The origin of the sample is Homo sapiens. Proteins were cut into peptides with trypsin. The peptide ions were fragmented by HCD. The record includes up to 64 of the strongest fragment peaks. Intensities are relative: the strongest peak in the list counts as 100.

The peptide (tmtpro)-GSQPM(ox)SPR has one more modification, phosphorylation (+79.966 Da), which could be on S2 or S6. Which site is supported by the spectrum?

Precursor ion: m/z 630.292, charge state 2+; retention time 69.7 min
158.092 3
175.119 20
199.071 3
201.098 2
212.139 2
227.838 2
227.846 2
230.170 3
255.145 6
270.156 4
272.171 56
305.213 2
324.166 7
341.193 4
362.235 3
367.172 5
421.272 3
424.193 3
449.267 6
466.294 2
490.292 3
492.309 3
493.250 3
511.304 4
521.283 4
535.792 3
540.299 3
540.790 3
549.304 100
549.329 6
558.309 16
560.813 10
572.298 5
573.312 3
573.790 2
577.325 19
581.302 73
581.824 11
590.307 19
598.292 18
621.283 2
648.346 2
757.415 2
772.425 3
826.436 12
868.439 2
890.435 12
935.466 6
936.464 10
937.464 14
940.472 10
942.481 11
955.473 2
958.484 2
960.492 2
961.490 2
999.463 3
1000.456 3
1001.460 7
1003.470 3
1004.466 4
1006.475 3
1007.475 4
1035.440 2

With the modification on S6 there is a fit to b_2 at 449.267 and b_3 at 577.325; with it on S2 there is not. The modification is on S6: (tmtpro)-GSQPM(ox)S(ph)PR.

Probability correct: 0.99
Interpreted peaks:
y_1: 175.119
y_2: 272.171
b_1: 362.235
b_2: 449.267
b_3: 577.325
y_1-NH3: 158.092
y_2-NH3: 255.145
y_3-H3PO4: 341.193
b_5-CH4SO: 757.415
b_6-H3PO4: 890.435
a_2: 421.272
a_3: 549.329
precursor-H3PO4^2: 581.302
precursor-CH4SO^2: 598.292
precursor-H2O^2: 621.283
tag ion: 305.213